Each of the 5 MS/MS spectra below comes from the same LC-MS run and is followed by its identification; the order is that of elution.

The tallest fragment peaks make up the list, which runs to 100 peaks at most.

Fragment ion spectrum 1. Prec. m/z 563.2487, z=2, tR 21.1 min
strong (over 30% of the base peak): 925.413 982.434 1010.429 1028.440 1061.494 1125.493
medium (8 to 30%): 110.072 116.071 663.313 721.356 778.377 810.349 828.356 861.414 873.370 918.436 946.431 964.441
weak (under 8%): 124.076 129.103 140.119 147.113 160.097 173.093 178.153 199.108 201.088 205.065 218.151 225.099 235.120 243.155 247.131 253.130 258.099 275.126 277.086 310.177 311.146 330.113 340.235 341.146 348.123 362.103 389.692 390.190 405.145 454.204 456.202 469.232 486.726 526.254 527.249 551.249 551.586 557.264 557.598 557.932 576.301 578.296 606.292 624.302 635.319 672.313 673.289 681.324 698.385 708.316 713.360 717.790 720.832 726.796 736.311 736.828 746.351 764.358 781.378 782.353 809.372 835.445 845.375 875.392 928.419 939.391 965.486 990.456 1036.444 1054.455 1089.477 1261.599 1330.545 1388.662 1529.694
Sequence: AEM[Oxidation]GPPHHHP
Confidence: firm
Modified residues: oxidation on M3
Intensity explained: 64%
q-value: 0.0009
Precursor neutral mass: 1124.483 Da
Ion assignments:
110.072: imm(H)
116.071: y1
173.093: a2
201.088: b2
235.120: y2-H2O
253.130: y2
330.113: b3-H2O
341.146: b4-CH4SO
348.123: b3
389.692: y7^2+
390.190: y3
405.145: b4
469.232: int PPHH
527.249: y4
606.292: int PPHHH
624.302: y5
672.313: b7-CH4SO
708.316: a7
721.356: y6
736.311: b7
778.377: y7
809.372: b8-CH4SO
845.375: a8
861.414: y8-CH4SO
873.370: b8
925.413: y8
946.431: b9-CH4SO
982.434: a9
990.456: y9-CH4SO
1010.429: b9
1036.444: y9-H2O
1054.455: y9
1125.493: p

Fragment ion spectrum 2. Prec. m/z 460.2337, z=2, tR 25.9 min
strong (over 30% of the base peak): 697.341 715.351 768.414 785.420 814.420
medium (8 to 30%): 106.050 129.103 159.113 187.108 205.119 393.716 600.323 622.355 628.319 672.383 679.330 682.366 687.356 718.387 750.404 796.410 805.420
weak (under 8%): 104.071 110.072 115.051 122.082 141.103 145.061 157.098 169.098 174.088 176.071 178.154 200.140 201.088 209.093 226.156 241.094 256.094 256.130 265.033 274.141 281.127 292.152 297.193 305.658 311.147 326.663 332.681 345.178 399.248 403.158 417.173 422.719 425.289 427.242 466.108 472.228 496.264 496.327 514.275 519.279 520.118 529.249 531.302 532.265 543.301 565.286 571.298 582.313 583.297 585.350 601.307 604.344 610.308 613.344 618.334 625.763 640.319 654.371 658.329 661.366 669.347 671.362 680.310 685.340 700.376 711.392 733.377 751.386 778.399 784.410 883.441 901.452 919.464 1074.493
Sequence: GGSGGRGVSVS
Confidence: firm
Modified residues: none
Intensity explained: 59%
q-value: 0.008
Precursor neutral mass: 918.453 Da
Ion assignments:
106.050: y1
115.051: b2
129.103: int GV-CO
145.061: int GS
157.098: int GV
174.088: a3
187.108: y2-H2O
205.119: y2
241.094: b4-H2O
274.141: y3-H2O
292.152: y3
305.658: b8-H2O^2+
422.719: y10-H2O^2+
472.228: b6
529.249: b7
600.323: a8
604.344: y6
610.308: b8-H2O
628.319: b8
661.366: y7
687.356: a9
697.341: b9-H2O
700.376: y8-H2O
715.351: b9
718.387: y8
796.410: b10-H2O
805.420: y9
814.420: b10
919.464: p

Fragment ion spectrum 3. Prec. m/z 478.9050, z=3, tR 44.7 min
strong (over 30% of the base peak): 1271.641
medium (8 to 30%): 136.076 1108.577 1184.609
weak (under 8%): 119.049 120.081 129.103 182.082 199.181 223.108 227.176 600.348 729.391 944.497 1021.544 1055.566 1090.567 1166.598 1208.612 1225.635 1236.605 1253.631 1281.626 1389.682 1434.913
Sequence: YSEFVRRSVEY
Confidence: good
Modified residues: none
Intensity explained: 81%
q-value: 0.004
Precursor neutral mass: 1433.693 Da
Ion assignments:
120.081: imm(F)
136.076: imm(Y)
182.082: y1
223.108: a2
1055.566: y8
1166.598: y9-H2O
1184.609: y9
1225.635: a10
1236.605: b10-NH3
1253.631: b10
1271.641: y10

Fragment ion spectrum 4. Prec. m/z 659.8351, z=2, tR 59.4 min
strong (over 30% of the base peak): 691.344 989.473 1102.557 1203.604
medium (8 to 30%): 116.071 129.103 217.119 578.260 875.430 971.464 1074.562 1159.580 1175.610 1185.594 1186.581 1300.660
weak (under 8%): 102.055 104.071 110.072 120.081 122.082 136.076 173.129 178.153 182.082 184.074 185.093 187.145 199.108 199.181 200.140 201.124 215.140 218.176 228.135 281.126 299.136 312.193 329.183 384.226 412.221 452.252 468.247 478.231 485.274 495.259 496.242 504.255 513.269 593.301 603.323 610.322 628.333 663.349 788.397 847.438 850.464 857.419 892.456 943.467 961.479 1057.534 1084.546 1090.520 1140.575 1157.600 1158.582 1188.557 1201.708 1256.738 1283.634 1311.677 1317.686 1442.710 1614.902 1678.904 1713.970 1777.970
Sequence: REYEIPSNLTP
Confidence: firm
Modified residues: none
Intensity explained: 81%
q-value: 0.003
Precursor neutral mass: 1317.656 Da
Ion assignments:
102.055: imm(E)
116.071: y1
136.076: imm(Y)
185.093: int PS
187.145: int LT-CO
199.108: y2-H2O
200.140: int NL-CO
215.140: int LT
217.119: y2
228.135: int NL
281.126: int PSN-H2O
299.136: int PSN
312.193: y3-H2O
329.183: int NLT
412.221: int IPSN
513.269: y5-H2O
578.260: b4
593.301: b10-H2O^2+
610.322: y6-H2O
628.333: y6
663.349: a5
691.344: b5
788.397: b6
847.438: a7
857.419: b7-H2O
875.430: b7
961.479: a8
971.464: b8-H2O
989.473: b8
1074.562: a9
1084.546: b9-H2O
1102.557: b9
1175.610: a10
1185.594: b10-H2O
1186.581: b10-NH3
1203.604: b10

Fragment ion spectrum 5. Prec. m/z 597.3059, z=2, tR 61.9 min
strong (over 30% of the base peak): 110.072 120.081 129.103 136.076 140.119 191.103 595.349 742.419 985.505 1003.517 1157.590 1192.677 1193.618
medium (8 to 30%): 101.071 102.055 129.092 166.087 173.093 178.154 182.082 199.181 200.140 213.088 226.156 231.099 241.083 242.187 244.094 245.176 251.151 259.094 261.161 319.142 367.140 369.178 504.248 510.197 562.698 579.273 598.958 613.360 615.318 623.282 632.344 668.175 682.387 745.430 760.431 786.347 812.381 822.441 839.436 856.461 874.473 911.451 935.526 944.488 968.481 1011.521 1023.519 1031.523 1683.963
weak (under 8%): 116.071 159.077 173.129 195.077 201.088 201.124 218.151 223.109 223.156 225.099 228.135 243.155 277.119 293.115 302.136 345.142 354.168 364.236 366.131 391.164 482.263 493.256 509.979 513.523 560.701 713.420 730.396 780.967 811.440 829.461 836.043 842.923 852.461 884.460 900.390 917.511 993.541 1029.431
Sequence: EELKLFNETA
Confidence: firm
Modified residues: none
Intensity explained: 38%
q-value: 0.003
Precursor neutral mass: 1192.597 Da
Ion assignments:
102.055: a1
120.081: imm(F)
173.093: y2-H2O
191.103: y2
231.099: a2
241.083: b2-H2O
259.094: b2
302.136: y3-H2O
345.142: int NET
354.168: b3-H2O
391.164: int FNE
482.263: b4-H2O
493.256: b8-H2O^2+
504.248: int LFNE
595.349: b5-H2O
613.360: b5
742.419: b6-H2O
760.431: b6
822.441: y7
856.461: b7-H2O
874.473: b7
917.511: y8-H2O
935.526: y8
985.505: b8-H2O
1003.517: b8
1193.618: p

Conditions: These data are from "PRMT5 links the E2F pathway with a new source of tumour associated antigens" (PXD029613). Derived from Homo sapiens. HLA class I complexes immunoprecipitated with W6/32 antibody, eluted with acetic acid, peptides separated on ProSwift RP-1S into two pooled fractions (even/odd), label-free, Orbitrap Fusion Lumos. Recorded for this sample: strain: HCT116; material: colon cancer cells. The peptides under study were measured in the absence of a protease digestion step. The spectra were recorded on Orbitrap Fusion Lumos.